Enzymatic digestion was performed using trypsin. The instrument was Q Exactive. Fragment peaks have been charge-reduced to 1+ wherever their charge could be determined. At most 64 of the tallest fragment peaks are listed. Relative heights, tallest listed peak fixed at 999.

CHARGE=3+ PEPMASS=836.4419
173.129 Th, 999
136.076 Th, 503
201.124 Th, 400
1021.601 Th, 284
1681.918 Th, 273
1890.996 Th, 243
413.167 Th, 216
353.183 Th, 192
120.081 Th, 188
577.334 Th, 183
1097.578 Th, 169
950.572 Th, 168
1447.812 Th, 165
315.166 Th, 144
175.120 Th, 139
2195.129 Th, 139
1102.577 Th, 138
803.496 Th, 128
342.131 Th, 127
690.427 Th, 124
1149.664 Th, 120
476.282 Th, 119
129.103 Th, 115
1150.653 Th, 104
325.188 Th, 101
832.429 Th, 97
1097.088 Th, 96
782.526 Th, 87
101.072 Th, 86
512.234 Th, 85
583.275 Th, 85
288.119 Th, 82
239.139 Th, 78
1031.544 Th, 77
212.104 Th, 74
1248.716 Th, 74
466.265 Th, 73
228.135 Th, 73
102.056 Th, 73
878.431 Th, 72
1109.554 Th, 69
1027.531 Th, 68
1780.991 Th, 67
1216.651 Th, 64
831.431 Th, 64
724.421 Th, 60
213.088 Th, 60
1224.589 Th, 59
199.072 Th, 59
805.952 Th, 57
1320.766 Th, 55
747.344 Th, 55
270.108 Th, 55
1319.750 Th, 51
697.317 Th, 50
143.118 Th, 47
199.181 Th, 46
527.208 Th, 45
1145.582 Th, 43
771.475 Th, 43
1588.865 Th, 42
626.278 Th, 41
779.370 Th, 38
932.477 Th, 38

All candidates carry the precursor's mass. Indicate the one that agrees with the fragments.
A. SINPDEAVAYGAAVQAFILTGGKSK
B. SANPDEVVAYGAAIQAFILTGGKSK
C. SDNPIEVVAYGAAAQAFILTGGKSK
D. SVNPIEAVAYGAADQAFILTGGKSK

A
Matched b and y ions by option: 17 for A, 7 for B, 7 for C and 7 for D.

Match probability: 0.99
Ions assigned: a2+ 173.129, imm(Y) 136.076, b2+ 201.124, y10+ 1021.601, y17+ 1681.918, internal PDEA 413.167, imm(F) 120.081, y6+ 577.334, y9+ 950.572, y15+ 1447.812, b3+ 315.166, y8+ 803.496, internal PDE 342.131, y7+ 690.427, y11+ 1149.664, y5+ 476.282, y1-H2O+ 129.103, internal INP 325.188, y22++ 1097.088, imm(Q) 101.072, internal PDEAV 512.234, internal PDEAVA 583.275, internal NP 212.104, y12+ 1248.716, internal IN 228.135, imm(E) 102.056, y18+ 1780.991, y15++ 724.421, internal PD 213.088, y16++ 805.952, y13+ 1319.750, y23-NH3++ 1145.582